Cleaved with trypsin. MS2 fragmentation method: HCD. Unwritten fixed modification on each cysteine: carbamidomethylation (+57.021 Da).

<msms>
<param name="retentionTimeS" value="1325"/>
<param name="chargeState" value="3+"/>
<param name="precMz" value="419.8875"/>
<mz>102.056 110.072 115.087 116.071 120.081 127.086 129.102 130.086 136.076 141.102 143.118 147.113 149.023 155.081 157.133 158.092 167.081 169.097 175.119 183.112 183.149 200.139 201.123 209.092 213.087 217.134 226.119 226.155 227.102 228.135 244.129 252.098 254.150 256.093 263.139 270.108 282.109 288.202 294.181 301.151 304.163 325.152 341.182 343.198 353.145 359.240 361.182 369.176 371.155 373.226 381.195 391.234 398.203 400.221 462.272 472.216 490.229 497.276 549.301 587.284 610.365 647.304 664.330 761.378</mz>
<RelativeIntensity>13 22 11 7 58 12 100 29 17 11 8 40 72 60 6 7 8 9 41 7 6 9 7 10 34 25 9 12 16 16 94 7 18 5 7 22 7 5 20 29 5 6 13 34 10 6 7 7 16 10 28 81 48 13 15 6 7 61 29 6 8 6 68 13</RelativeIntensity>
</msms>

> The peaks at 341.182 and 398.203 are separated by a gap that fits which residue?
The spacing of 57.021 matches glycine (G), whose residue mass is 57.021.

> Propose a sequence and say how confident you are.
{"KDPGVPN[Deamidated]SAPFK": "high, 99%"}

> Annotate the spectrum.
| m/z | ion |
|---|---|
| 120.081 | imm. F |
| 127.086 | internal PG-CO |
| 129.102 | y1-H2O |
| 130.086 | y1-NH3 |
| 141.102 | internal AP-CO |
| 147.113 | y1 |
| 155.081 | internal PG |
| 169.097 | internal AP |
| 213.087 | internal DP |
| 226.119 | b2-H2O |
| 227.102 | b2-NH3 |
| 244.129 | b2 |
| 254.150 | internal PGV |
| 270.108 | internal DPG |
| 294.181 | y2 |
| 341.182 | b3 |
| 369.176 | internal DPGV |
| 371.155 | internal PN[Deamidated]SA |
| 373.226 | y3-H2O |
| 381.195 | y7++ |
| 391.234 | y3 |
| 398.203 | b4 |
| 462.272 | y4 |
| 497.276 | b5 |
| 549.301 | y5 |
| 647.304 | y6-NH3 |
| 664.330 | y6 |
| 761.378 | y7 |

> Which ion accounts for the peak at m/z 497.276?
m/z 497.276 represents b5, namely the first 5 residues (KDPGV), charge 1+.

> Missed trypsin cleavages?
The number of missed sites is 1: after K1.

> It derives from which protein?
Guanine nucleotide-binding protein-like 3 (GNL3, Q9BVP2), residues 46 to 57.

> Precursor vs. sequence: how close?
Computed m/z 419.8873, giving +0.5 ppm error.